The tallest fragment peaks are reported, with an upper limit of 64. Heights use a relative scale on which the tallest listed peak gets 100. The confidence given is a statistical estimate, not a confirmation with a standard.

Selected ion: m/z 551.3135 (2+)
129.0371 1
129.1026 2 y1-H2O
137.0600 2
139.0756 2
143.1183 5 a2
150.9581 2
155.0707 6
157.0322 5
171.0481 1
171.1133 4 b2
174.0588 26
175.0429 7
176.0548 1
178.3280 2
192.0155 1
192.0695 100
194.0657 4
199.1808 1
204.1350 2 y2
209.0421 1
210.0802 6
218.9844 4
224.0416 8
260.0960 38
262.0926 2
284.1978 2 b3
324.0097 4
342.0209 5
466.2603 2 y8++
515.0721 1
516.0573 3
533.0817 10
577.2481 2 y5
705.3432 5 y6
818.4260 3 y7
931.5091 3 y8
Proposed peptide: AVLIKDEEGK
Posterior probability: 90%
Chemical formula: C48H84N12O17; Monoisotopic mass: 1100.6077 Da; Bonds covered: 5 of 9; Specificity: one end was not made by the enzyme

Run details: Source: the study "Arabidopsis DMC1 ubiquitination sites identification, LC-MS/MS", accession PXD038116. The study asks how the meiotic recombinase DMC1 of Arabidopsis is ubiquitinated and degraded. Recombinant DMC1 expressed in and purified from E. coli was ubiquitinated in vitro and analysed by LC-MS/MS to map ubiquitinated lysines. The sample: organism: Arabidopsis thaliana; material: recombinant DMC1 protein purified from Escherichia coli; treatment: in vitro ubiquitination assay. Peptides were produced with trypsin as the protease. Note that the instrument was Orbitrap Fusion Lumos.